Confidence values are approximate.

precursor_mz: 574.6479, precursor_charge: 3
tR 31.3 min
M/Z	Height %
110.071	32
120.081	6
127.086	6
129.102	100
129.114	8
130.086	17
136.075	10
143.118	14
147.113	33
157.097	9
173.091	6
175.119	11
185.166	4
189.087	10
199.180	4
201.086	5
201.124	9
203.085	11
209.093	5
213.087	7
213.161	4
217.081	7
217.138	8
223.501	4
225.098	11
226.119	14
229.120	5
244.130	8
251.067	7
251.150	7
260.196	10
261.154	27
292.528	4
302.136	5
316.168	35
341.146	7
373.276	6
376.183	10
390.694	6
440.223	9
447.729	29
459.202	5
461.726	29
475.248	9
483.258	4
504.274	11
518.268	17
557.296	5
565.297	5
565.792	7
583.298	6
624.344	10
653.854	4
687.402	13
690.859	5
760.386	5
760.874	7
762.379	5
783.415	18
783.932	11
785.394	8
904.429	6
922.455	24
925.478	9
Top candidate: GVSVDRNGHIIVVDNK (confident, 99%)
Modified residues: none | Calculated mass: 1720.9220 Da | Mass error: -0.1 ppm | Matched intensity: 57% | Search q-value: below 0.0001
Interpreted peaks: immonium H 110.071, a2 129.102, immonium R 129.114, y1-NH3 130.086, y1 147.113, b2 157.097, int. IV-CO 185.166, int. IV 213.161, b3-H2O 226.119, y4-H2O^2 229.120, b3 244.130, int. HI 251.150, y2 261.154, int. SVD 302.136, y3 376.183, b5-H2O 440.223, b9^2 461.726, y4 475.248, b10^2 518.268, y5-NH3 557.296, b12^2 624.344, y6 687.402, y14^2 783.415, b8 785.394, b9-H2O 904.429, b9 922.455

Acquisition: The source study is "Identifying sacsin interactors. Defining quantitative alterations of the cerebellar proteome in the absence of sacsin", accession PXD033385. Species listed for the study: Homo sapiens and Mus musculus. Sample details: strain: C57BL/6; material: cerebellum; genotype: Sacs knockout; extract: whole tissue lysate (8 M urea); method: Orbitrap Exploris 480. Proteolysis: trypsin. Precursor fragmentation: HCD.